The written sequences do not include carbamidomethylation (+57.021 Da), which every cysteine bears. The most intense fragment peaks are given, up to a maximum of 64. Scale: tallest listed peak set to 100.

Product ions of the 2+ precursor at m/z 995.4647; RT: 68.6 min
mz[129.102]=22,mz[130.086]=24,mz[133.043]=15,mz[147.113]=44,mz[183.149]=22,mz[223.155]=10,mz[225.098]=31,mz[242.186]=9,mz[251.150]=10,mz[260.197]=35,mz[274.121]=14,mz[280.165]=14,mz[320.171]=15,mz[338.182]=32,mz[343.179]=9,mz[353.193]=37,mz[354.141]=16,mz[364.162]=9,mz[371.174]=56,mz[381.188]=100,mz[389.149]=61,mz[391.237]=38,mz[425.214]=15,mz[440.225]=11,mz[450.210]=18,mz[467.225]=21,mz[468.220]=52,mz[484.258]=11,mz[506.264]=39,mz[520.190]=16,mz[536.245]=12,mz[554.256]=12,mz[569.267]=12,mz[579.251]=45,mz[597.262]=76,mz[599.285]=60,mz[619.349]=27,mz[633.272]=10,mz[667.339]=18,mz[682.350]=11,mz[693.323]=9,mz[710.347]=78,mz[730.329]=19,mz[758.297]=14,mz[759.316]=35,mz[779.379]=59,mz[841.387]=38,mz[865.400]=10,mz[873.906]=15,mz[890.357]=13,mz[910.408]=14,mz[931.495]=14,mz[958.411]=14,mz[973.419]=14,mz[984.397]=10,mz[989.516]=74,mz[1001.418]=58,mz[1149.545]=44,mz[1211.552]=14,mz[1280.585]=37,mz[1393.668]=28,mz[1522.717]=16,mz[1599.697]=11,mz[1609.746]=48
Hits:
  (carb)-SLHSELMCPICLDMLK	firm
Calculated monoisotopic mass: 1988.9192 Da
Explained intensity: 86%
Bonds covered: 13 of 15
Residues the ladder does not order: S1-L2, P9-I10
Fragment assignments: y1-H2O = 129.102 | y1-NH3 = 130.086 | Imm-C(cam) = 133.043 | y1 = 147.113 | int. LH-CO = 223.155 | int. HS = 225.098 | y2-H2O = 242.186 | int. LH = 251.150 | y2 = 260.197 | int. IC = 274.121 | int. LHS-H2O = 320.171 | int. LHS = 338.182 | a3 = 353.193 | int. HSE = 354.141 | int. CPI = 371.174 | b3 = 381.188 | int. CLD = 389.149 | y3 = 391.237 | a4 = 440.225 | b4-H2O = 450.210 | int. LHSE = 467.225 | b4 = 468.220 | int. PICL = 484.258 | y4 = 506.264 | int. CLDM = 520.190 | a5 = 569.267 | b5-H2O = 579.251 | b5 = 597.262 | int. PICLD = 599.285 | y5 = 619.349 | a6 = 682.350 | b6 = 710.347 | int. PICLDM = 730.329 | y6 = 779.379 | b7 = 841.387 | y14-NH3++ = 865.400 | y14++ = 873.906 | a8 = 973.419 | y8 = 989.516 | b8 = 1001.418 | y9 = 1149.545 | b10 = 1211.552 | y10 = 1280.585 | y11 = 1393.668 | y12 = 1522.717 | b13 = 1599.697 | y13 = 1609.746

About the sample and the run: The sample material stems from Homo sapiens. Sample conditions: clinical group: histologically normal; time: adult; material: CD4+ T cells; extract: basic reversed-phase peptide fractionation; method: basic reversed-phase fractionation, LTQ Orbitrap Elite; fraction: 13. Protease: trypsin. How were the ions fragmented? By HCD.